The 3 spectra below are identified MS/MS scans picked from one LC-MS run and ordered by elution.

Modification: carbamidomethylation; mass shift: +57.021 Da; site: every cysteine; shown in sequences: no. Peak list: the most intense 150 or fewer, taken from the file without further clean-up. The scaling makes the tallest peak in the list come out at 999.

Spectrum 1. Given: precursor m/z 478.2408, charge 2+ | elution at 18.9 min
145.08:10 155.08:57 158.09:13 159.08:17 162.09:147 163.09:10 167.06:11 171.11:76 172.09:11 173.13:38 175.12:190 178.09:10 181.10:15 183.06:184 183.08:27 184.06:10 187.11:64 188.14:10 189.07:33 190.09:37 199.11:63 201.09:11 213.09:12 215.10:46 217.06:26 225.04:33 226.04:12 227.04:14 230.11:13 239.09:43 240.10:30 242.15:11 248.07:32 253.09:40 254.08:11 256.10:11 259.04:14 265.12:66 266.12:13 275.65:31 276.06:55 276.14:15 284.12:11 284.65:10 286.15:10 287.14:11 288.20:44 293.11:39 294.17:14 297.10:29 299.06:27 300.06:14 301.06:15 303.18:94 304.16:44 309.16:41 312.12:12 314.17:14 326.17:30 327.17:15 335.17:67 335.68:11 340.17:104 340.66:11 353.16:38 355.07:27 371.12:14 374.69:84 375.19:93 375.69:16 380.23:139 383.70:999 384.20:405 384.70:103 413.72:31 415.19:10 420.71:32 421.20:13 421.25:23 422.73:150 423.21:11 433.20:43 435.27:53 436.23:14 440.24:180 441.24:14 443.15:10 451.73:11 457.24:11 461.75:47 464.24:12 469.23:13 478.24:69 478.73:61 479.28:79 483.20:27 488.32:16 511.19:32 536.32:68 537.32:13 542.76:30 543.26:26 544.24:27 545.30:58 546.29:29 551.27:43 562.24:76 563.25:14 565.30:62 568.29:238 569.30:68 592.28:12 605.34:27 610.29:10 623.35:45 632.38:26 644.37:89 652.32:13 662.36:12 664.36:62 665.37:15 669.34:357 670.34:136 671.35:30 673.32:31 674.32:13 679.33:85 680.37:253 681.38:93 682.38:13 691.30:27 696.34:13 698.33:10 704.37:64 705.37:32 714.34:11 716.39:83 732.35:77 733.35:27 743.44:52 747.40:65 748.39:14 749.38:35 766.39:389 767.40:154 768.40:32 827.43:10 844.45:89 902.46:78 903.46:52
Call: (ac)-FPTQHQR (prob. 99%)
Elemental formula: C42H62N14O12 | Precursor error: -0.1 ppm | Intensity explained: 51% | Backbone bonds with an ion: 6 of 6 | Measured neutral mass: 954.467 Da | Order not shown by the fragments: none
Assigned peaks:
mz,ion
158.09,y1-NH3
162.09,a1
163.09,a1 isotope
171.11,int. PT-CO
175.12,y1
181.10,int. PT-H2O
190.09,b1
199.11,int. PT
230.11,int. TQ
266.12,int. QH
276.14,y4-NH3 2+
284.65,y4 2+
286.15,y2-NH3
287.14,b2
303.18,y2
309.16,int. PTQ-H2O
326.17,y5-H2O 2+
327.17,int. PTQ
335.17,y5 2+
335.68,y5 2+ isotope
374.69,y6-H2O 2+
375.19,y6-NH3 2+
375.69,y6-NH3 2+ isotope
383.70,y6 2+
384.20,y6 2+ isotope
384.70,y6 2+ 2nd isotope
423.21,y3-NH3
440.24,y3
441.24,y3 isotope
469.23,p-H2O 2+
478.24,p 2+
551.27,y4-NH3
568.29,y4
569.30,y4 isotope
592.28,int. PTQHQ
652.32,y5-NH3
669.34,y5
670.34,y5 isotope
671.35,y5 2nd isotope
748.39,y6-H2O
766.39,y6
767.40,y6 isotope
768.40,y6 2nd isotope

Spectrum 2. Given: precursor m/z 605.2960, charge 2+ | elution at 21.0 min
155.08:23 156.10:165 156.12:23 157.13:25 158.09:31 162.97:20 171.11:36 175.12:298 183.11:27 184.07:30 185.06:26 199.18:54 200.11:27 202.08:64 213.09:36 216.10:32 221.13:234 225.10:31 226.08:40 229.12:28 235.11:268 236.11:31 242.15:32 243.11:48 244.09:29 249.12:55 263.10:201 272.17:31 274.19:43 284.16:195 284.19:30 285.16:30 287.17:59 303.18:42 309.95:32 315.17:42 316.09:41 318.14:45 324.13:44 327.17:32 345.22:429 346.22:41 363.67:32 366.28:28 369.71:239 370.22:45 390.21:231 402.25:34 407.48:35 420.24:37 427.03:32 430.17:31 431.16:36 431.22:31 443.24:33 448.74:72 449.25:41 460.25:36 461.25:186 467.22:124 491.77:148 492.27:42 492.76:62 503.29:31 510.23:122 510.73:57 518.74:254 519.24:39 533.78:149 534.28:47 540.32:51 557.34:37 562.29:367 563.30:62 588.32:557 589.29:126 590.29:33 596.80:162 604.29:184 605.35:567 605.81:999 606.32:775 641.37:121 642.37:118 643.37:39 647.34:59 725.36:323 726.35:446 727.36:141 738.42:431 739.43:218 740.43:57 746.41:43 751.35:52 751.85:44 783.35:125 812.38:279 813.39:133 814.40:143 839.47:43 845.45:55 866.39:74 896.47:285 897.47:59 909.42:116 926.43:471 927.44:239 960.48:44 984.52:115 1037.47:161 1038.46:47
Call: (ac)-LQNSYTASQR (prob. 99%)
Elemental formula: C50H80N16O19 | Precursor error: -0.9 ppm | Intensity explained: 27% | Backbone bonds with an ion: 9 of 9 | Measured neutral mass: 1208.577 Da | Order not shown by the fragments: none
Assigned peaks:
mz,ion
156.10,b1
158.09,y1-NH3
175.12,y1
284.16,b2
285.16,b2 isotope
303.18,y2
390.21,y3
443.24,y4-H2O
461.25,y4
467.22,b4-H2O
518.74,y9-H2O 2+
519.24,y9-H2O 2+ isotope
562.29,y5
563.30,y5 isotope
725.36,y6
812.38,y7
813.39,y7 isotope
926.43,y8
927.44,y8 isotope
1037.47,y9-NH3
1038.46,y9-NH3 isotope

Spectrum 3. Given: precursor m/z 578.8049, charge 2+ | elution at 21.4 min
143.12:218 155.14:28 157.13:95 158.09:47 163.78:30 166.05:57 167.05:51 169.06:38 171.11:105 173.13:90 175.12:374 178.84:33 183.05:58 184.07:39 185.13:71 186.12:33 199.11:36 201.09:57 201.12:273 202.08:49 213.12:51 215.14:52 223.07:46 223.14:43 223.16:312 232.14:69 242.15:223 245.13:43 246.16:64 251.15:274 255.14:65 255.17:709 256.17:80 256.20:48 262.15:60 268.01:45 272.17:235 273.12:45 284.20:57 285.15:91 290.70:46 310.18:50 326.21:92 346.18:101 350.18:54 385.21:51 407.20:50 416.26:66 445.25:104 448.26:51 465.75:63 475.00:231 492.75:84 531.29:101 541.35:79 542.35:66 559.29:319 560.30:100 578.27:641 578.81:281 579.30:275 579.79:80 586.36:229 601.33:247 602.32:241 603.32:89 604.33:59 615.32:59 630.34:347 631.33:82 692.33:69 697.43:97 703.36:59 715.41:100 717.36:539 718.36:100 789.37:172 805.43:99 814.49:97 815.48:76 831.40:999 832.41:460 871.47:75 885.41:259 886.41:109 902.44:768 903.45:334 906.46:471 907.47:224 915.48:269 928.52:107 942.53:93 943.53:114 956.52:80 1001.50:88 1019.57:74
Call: (ac)-IVANSANVNGR (prob. 99%)
Elemental formula: C47H81N17O17 | Precursor error: -3.8 ppm | Intensity explained: 47% | Backbone bonds with an ion: 10 of 10 | Measured neutral mass: 1155.595 Da | Order not shown by the fragments: none
Assigned peaks:
mz,ion
143.12,int. VA-CO
158.09,y1-NH3
171.11,int. VA
175.12,y1
184.07,int. NS-H2O
202.08,int. NS
232.14,y2
255.17,b2
256.17,b2 isotope
273.12,int. ANS
285.15,int. VAN
326.21,b3
346.18,y3
350.18,y7-H2O 2+
407.20,y8-H2O 2+
445.25,y4
492.75,y10-NH3 2+
559.29,y5
560.30,y5 isotope
578.81,p 2+
630.34,y6
717.36,y7
718.36,y7 isotope
831.40,y8
832.41,y8 isotope
885.41,y9-NH3
902.44,y9
903.45,y9 isotope
1001.50,y10

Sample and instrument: In terms of species, the sample is from Homo sapiens. Protein amino groups acetylated, ubiquitin removed by USP2 catalytic core, freed lysine amines chemically tagged; ubiquitinated peptides isolated by COFRADIC fractionation; LC-MS/MS on Q Exactive. Sample conditions: run type: fraction series; strain: Jurkat; material: cell lysate; extract: ubiquitinated peptides (COFRADIC enrichment); method: Q Exactive. Proteins were subjected to digestion with trypsin. These are HCD spectra.